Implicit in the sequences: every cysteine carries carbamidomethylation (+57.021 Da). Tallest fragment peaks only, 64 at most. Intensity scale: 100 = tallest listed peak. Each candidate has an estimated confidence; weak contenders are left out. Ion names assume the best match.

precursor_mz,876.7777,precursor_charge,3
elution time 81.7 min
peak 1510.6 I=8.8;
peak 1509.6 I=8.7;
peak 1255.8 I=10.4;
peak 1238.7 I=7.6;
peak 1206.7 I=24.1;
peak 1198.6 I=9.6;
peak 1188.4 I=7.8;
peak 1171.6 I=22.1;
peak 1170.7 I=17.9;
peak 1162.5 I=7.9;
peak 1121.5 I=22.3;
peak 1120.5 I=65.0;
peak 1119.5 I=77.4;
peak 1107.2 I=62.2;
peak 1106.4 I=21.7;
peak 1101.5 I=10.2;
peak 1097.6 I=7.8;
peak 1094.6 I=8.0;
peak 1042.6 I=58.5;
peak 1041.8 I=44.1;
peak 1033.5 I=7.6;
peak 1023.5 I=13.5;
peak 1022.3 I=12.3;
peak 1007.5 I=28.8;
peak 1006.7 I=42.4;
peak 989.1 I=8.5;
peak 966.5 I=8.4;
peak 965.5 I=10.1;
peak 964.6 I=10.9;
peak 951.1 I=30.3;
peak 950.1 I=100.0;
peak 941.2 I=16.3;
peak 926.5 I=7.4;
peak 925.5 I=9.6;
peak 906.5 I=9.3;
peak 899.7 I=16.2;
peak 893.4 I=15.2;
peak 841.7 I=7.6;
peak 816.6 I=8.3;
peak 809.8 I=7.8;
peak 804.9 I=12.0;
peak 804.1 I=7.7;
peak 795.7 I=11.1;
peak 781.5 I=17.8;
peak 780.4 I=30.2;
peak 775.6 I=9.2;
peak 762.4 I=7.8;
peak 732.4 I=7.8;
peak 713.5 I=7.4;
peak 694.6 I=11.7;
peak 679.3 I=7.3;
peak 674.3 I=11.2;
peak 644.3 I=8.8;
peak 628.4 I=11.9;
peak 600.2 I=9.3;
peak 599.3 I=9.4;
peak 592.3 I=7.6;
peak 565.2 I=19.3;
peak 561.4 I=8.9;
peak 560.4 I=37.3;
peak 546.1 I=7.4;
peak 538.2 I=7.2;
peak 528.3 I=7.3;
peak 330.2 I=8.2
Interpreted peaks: 528.3 b(5)-H2O | 546.1 b(5) | 560.4 y(11)²⁺ | 565.2 y(5) | 599.3 b(6)-H2O | 628.4 y(12)²⁺ | 804.1 b(15)²⁺ | 804.9 y(23)³⁺ | 899.7 y(17)²⁺ | 925.5 y(9) | 950.1 y(18)²⁺ | 1006.7 y(19)²⁺ | 1022.3 y(10) | 1023.5 b(20)-H2O²⁺ | 1041.8 y(20)²⁺ | 1097.6 y(21)-H2O²⁺ | 1101.5 y(11)-H2O | 1106.4 y(21)²⁺ | 1119.5 y(11) | 1120.5 y(11) isotope | 1188.4 b(23)²⁺ | 1206.7 y(23)²⁺ | 1238.7 y(12)-NH3 | 1255.8 y(12) | 1509.6 b(14) | 1510.6 b(14) isotope
Interpretation: SEAEEAITSFNGHK[+8.0142]PPGSSEPITVK[+8.0142]
Assignment confidence: 99%
Modifications: a heavy SILAC label on K14 and a heavy SILAC label on K25; Formula: C101[13C]12H178N26[15N]4O41; Precursor mass error: +2.4 ppm; Source protein: ELAV-like protein 1 (ELAVL1, Q15717); Taxon: Homo sapiens

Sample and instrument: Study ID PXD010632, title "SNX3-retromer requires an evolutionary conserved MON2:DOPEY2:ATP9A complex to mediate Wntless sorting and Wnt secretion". Material from Homo sapiens was analysed. Sample details: strain: RPE-1; material: cell lysate; extract: GFP nanotrap immunoprecipitation; silac channels: GFP (light), GFP-SNX3 (medium), GFP-SNX12 (heavy). Digested with trypsin. Spectra from LTQ Orbitrap Velos, fragmentation method CID. The fragment scans are low resolution (about ±0.5 m/z).